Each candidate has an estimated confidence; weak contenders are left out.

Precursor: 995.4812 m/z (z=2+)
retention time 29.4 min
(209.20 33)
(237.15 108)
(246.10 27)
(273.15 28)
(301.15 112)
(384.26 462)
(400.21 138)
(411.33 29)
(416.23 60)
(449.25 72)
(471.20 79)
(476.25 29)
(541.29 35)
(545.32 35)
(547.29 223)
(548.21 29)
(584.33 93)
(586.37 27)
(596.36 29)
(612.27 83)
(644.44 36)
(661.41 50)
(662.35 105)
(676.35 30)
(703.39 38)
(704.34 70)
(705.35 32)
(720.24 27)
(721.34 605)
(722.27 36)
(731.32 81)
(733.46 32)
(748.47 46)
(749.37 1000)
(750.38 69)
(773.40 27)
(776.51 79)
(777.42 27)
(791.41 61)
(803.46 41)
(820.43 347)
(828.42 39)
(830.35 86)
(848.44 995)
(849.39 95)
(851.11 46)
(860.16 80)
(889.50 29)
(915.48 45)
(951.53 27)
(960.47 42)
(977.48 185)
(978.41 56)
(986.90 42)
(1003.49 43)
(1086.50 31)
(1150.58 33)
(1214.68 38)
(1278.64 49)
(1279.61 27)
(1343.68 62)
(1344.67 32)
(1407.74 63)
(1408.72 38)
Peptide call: VTAPTIEQM(ox)NIDANTEAR
Posterior probability: 90%
Modified residues: oxidation on M9
Elemental formula: C81H136N24O32S
Share of listed intensity explained: 9%
Bonds covered: 9 of 17
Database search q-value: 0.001
Observed mass: 1988.948 Da
Explained peaks:
| m/z | ion |
|---|---|
| 776.51 | y7+ |
| 704.34 | y12++ |
| 1407.74 | y12+ |
| 661.41 | y6+ |
| 1278.64 | y11+ |
| 1003.49 | y9+ |
| 1408.72 | y12+ isotope |
| 1214.68 | b11+ |
| 644.44 | y6-NH3+ |
| 1150.58 | y10+ |
| 889.50 | y8+ |
| 476.25 | y4+ |
| 246.10 | y2+ |
| 1279.61 | y11+ isotope |
| 777.42 | y7+ isotope |

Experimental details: Recorded for this sample: organism: enrichment culture (Acetobacterium wieringae and Comamonas sp.); material: cells; medium: H2/bicarbonate minimal medium; treatment: isoprene; time: 10 days. Proteolysis: trypsin. Which instrument and fragmentation? Orbitrap Fusion Lumos and HCD. MS2 resolution: low (0.5 m/z tolerance).